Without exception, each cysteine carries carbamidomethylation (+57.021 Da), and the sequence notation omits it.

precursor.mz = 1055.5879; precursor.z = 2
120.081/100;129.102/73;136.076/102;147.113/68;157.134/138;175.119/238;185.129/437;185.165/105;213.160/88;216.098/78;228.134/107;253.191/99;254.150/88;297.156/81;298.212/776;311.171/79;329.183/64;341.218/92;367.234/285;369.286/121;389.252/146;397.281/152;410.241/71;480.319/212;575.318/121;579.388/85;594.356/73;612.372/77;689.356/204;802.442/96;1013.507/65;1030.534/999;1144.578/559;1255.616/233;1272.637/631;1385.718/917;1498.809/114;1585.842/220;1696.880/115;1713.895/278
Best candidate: ALLVQSIIQNPMLNGETIR
Conf.: 0.99
Chemical formula: C92H160N26O28S; Intensity explained: 85%; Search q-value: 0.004; Observed mass: 2109.161 Da
Peaks accounted for: a2 157.134; y1 175.119; b2 185.129; internal LV-CO 185.165; internal LV 213.160; internal QS 216.098; internal VQ 228.134; b3 298.212; internal QSI-H2O 311.171; internal QSI 329.183; internal LVQ 341.218; a4 369.286; y3 389.252; b4 397.281; y5 575.318; b6-H2O 594.356; b6 612.372; y6 689.356; y7 802.442; y9-NH3 1013.507; y9 1030.534; y10 1144.578; y11-NH3 1255.616; y11 1272.637; y12 1385.718; y13 1498.809; y14 1585.842; y15-NH3 1696.880; y15 1713.895

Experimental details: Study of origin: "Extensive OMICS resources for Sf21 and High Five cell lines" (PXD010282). The study's record names Spodoptera frugiperda and Trichoplusia ni. The sample: strain: Sf21; material: cells; extract: tryptic peptides, high pH reversed-phase prefractionated; method: MaxQuant Andromeda peak list, HCD FTMS. The proteins were cleaved with trypsin. These are deconvoluted peaks, so an ion of higher charge, the precursor included, can appear at its 1+ m/z.